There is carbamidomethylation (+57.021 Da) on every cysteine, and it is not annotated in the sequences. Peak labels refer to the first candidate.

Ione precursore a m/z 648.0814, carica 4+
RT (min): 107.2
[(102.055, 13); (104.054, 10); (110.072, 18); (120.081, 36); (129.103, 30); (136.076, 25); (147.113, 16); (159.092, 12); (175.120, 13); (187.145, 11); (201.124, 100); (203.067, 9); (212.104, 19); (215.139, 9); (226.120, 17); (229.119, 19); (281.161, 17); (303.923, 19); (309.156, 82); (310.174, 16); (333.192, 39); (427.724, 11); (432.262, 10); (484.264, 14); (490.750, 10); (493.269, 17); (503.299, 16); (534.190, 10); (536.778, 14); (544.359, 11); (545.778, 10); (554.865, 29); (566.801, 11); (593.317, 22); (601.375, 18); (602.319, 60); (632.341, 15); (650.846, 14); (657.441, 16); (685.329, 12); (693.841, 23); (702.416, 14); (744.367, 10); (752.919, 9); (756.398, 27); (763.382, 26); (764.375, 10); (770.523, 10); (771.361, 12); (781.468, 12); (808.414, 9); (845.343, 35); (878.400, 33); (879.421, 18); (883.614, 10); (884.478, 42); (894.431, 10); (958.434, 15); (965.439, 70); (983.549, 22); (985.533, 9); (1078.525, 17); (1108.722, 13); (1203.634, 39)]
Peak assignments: 102.06 [imm. E]; 104.05 [imm. M]; 110.07 [imm. H]; 120.08 [imm. F]; 129.10 [y1-H2O+]; 147.11 [y1+]; 159.09 [imm. W]; 187.15 [internal TI-CO]; 201.12 [internal IS]; 203.07 [internal SD]; 212.10 [internal PN]; 215.14 [internal TI]; 309.16 [internal PPN]; 333.19 [y2+]; 427.72 [b7-H2O++]; 432.26 [y3+]; 484.26 [b8-H2O++]; 493.27 [b8++]; 503.30 [y4+]; 566.80 [b9++]; 593.32 [b10-H2O++]; 602.32 [b10++]; 632.34 [y5+]; 650.85 [b11++]; 685.33 [y12-NH3++]; 693.84 [y12++]; 756.40 [b13++]; 763.38 [y6+]; 878.40 [y7+]; 965.44 [y8+]; 985.53 [b8+]; 1078.53 [y9+]; 1203.63 [b10+]
Ranking:
1. HKFMVQTIFAPPNISDMEAVWK, 0.99
Chemical formula: C120H181N29O31S2 | Share of listed intensity explained: 63% | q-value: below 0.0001 | Protein: Vesicle-associated membrane protein-associated protein A (Vapa, Q9WV55) | Precursor neutral mass: 2588.296 Da | Order not fixed by the main ion series: H1-I8, P12-N13

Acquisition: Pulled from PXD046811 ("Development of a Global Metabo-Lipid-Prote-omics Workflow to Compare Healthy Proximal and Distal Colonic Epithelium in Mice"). Organism(s): Mus musculus. The sample: genotype: wild type; health: healthy. Digest: trypsin. These are HCD spectra acquired on Q Exactive HF-X.